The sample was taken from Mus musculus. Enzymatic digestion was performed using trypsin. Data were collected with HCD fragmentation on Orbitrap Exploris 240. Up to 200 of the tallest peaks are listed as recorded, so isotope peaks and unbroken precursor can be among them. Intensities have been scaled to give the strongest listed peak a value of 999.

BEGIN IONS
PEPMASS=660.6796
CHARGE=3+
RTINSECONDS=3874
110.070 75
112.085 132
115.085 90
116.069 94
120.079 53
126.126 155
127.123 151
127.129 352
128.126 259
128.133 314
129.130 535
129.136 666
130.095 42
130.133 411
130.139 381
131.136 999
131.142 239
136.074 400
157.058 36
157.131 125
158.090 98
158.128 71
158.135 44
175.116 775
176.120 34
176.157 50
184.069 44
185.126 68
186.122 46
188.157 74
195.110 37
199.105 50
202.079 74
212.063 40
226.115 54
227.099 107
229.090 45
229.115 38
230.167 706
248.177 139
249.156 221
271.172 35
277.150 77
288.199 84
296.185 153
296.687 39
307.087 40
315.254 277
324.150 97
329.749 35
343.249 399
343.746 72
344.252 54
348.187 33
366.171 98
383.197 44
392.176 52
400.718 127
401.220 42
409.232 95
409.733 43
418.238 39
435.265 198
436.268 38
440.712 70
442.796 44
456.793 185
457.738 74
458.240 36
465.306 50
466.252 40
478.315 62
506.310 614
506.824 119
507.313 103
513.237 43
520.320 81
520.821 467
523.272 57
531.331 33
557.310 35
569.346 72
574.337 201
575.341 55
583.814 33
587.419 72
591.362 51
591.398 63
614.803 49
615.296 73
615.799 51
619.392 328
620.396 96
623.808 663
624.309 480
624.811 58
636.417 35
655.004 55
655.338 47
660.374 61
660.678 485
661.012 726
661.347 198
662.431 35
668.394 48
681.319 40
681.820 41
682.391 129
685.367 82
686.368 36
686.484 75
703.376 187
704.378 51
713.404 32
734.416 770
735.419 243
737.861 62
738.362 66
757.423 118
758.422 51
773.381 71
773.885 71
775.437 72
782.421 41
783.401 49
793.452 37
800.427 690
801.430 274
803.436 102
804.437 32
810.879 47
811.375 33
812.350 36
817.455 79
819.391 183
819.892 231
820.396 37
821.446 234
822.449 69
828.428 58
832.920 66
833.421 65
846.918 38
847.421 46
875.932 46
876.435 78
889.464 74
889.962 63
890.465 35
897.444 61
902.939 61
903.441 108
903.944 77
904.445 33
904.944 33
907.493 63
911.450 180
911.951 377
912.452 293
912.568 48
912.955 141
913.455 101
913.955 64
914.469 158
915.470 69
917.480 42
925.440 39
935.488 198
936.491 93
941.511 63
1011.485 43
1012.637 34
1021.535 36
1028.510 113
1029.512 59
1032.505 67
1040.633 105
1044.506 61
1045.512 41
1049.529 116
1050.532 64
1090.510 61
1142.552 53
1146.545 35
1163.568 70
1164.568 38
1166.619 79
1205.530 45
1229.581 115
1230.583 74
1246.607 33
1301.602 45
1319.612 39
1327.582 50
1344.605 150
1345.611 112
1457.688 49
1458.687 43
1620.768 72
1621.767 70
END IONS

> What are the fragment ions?
175.116 is y(1), 288.199 is y(2), 435.265 is y(3), 591.362 is y(4), 296.185 is y(4)^2+, 817.455 is y(6), 409.232 is y(6)^2+, 466.252 is y(7)^2+, 523.272 is y(8)^2+, 1246.607 is y(10), 623.808 is y(10)^2+, 681.319 is y(11)^2+, 737.861 is y(12)^2+, 819.391 is y(13)^2+, 343.249 is b(1), 506.310 is b(2), 619.392 is b(3), 734.416 is b(4), 821.446 is b(5), 935.488 is b(6), 1049.529 is b(7), 1163.568 is b(8), 773.381 is b(11)^2+, 846.918 is b(12)^2+, 158.090 is y(1)-NH3, 271.172 is y(2)-NH3, 418.238 is y(3)-NH3, 574.337 is y(4)-NH3, 703.376 is y(5)-NH3, 800.427 is y(6)-NH3, 400.718 is y(6)-NH3^2+, 914.469 is y(7)-NH3, 457.738 is y(7)-NH3^2+, 1028.510 is y(8)-NH3, 1142.552 is y(9)-NH3, 1229.581 is y(10)-NH3, 614.803 is y(10)-H2O^2+, 615.296 is y(10)-NH3^2+, 1344.605 is y(11)-NH3, 1457.688 is y(12)-NH3, 810.879 is y(13)-NH3^2+, 803.436 is b(5)-H2O, 917.480 is b(6)-H2O, 1032.505 is b(7)-NH3, 1146.545 is b(8)-NH3, 315.254 is a(1), 478.315 is a(2), 591.398 is a(3), 793.452 is a(5), 907.493 is a(6), 1021.535 is a(7), 655.004 is parent-NH3^3+, 660.678 is parent^3+, 184.069 is int SN-H2O, 199.105 is int PE-CO, 202.079 is int SN, 227.099 is int PE, 229.090 is int NN, 229.115 is int ID, 249.156 is int YI-CO, 277.150 is int YI, 383.197 is int PER, 392.176 is int YID, 112.085 is imm R-NH3, 120.079 is imm F, 136.074 is imm Y, 230.167 is intact tag, 126.126 is reporter, 127.123 is reporter, 127.129 is reporter, 128.126 is reporter, 128.133 is reporter, 129.130 is reporter, 129.136 is reporter, 130.133 is reporter, 130.139 is reporter, 131.136 is reporter, 131.142 is reporter, 176.120 is y(1) 13C, 296.687 is y(4)^2+ 13C, 344.252 is b(1) 13C, 401.220 is y(6)-NH3^2+ 13C, 409.733 is y(6)^2+ 13C, 436.268 is y(3) 13C, 458.240 is y(7)-NH3^2+ 13C, 507.313 is b(2) 13C, 575.341 is y(4)-NH3 13C, 615.799 is y(10)-NH3^2+ 13C, 620.396 is b(3) 13C, 624.309 is y(10)^2+ 13C, 624.811 is y(10)^2+ 13C2, 655.338 is parent-NH3^3+ 13C, 661.012 is parent^3+ 13C, 661.347 is parent^3+ 13C2, 681.820 is y(11)^2+ 13C, 704.378 is y(5)-NH3 13C, 735.419 is b(4) 13C, 738.362 is y(12)^2+ 13C, 773.885 is b(11)^2+ 13C, 801.430 is y(6)-NH3 13C, 804.437 is b(5)-H2O 13C, 811.375 is y(13)-NH3^2+ 13C, 819.892 is y(13)^2+ 13C, 820.396 is y(13)^2+ 13C2, 822.449 is b(5) 13C, 847.421 is b(12)^2+ 13C, 915.470 is y(7)-NH3 13C, 936.491 is b(6) 13C, 1029.512 is y(8)-NH3 13C, 1050.532 is b(7) 13C, 1164.568 is b(8) 13C, 1230.583 is y(10)-NH3 13C, 1345.611 is y(11)-NH3 13C, 1458.687 is y(12)-NH3 13C

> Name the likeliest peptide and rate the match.
[TMT6plex]-IYIDSNNNPERFLR
Posterior probability: 0.99

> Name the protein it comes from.
Clathrin heavy chain 1 (Cltc, Q68FD5), residues 882 to 895; it is shared, with other genes numbering 1.